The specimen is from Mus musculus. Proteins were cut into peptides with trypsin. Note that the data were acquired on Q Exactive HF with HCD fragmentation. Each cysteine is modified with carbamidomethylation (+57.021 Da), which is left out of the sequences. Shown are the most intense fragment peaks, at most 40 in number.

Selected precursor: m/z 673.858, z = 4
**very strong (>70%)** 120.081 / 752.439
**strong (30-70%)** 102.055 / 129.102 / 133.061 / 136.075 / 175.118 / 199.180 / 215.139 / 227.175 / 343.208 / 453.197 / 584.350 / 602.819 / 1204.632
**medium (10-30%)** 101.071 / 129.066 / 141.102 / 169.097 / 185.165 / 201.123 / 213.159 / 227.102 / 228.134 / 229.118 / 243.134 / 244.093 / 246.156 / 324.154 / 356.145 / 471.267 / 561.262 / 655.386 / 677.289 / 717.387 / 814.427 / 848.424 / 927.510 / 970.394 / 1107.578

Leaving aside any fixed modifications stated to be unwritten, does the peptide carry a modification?
The answer is no.

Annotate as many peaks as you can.
101.071  Imm-Q
102.055  Imm-E
120.081  Imm-F
141.102  internal PA-CO
169.097  internal PA
175.118  y1
185.165  internal LV-CO
199.180  a2
213.159  internal LV
215.139  internal LE-CO
227.102  internal PE
227.175  b2
243.134  internal LE
244.093  internal DQ
246.156  y2
324.154  internal PPE
343.208  y3
356.145  internal PEE
453.197  internal PPEE
471.267  y4
584.350  y5
602.819  y11^2
655.386  y6
752.439  y7
814.427  b8
927.510  b9
1107.578  y10
1204.632  y11

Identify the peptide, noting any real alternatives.
LLVGSTDQLLEAFTPPEEPALQPAR
How sure: 99%

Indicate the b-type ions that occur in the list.
b2, b8 and b9.